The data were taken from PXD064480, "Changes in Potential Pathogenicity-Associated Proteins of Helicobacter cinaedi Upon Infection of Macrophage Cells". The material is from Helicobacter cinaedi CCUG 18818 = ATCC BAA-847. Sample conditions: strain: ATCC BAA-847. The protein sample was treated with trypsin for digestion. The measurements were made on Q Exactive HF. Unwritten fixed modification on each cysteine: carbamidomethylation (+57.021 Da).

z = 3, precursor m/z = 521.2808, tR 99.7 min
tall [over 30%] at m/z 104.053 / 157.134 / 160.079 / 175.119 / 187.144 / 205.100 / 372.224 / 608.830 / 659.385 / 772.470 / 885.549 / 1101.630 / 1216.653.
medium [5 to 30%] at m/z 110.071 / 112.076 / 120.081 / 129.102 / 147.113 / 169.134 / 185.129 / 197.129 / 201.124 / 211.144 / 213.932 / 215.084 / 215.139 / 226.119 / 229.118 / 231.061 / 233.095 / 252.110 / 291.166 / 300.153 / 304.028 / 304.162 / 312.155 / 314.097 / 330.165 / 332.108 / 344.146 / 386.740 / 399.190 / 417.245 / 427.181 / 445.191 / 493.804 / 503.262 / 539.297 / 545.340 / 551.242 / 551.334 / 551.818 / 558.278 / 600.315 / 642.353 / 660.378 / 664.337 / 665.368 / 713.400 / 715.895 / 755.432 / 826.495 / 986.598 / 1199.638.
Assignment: MTIDDTLLNKLER
Confidence: almost certain
Theoretical neutral mass: 1560.8181 Da
Error: +1.6 ppm
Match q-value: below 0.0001
Source protein: Aspartyl/glutamyl-tRNA(Asn/Gln) amidotransferase subunit C (gatC, A0AAI8QHW7)
Location: 1-13
Organism: Helicobacter cinaedi
Order not shown by the fragments: none
Labelled peaks: 187.144 is internal TI-CO; 772.470 is y_6+; 659.385 is y_5+; 1216.653 is y_10+; 608.830 is y_10++; 104.053 is M immonium; 205.100 is a_2+; 885.549 is y_7+; 1101.630 is y_9+; 175.119 is y_1+; 665.368 is y_11++; 986.598 is y_8+; 493.804 is y_8++; 417.245 is y_3+; 233.095 is b_2+; 215.139 is internal TI; 545.340 is y_4+; 332.108 is internal DDT; 445.191 is internal TIDD; 314.097 is internal DDT-H2O; 197.129 is internal TI-H2O; 229.118 is internal ID; 304.162 is y_2+; 201.124 is internal ID-CO; 715.895 is y_12++; 215.084 is b_2-H2O+; 231.061 is internal DD; 386.740 is y_6++; 600.315 is y_10-NH3++; 1199.638 is y_10-NH3+; 344.146 is internal IDD; 312.155 is internal TID-H2O; 642.353 is y_5-NH3+; 330.165 is internal TID; 755.432 is y_6-NH3+
Looks chimeric with: ALDIAHNLPLMPGAK, charge 3, m/z 520.96; its peaks: 147.113 is y_1+; 185.129 is b_2+; 300.153 is b_3+; 372.224 is y_4+; 503.262 is y_5+; 713.400 is y_7+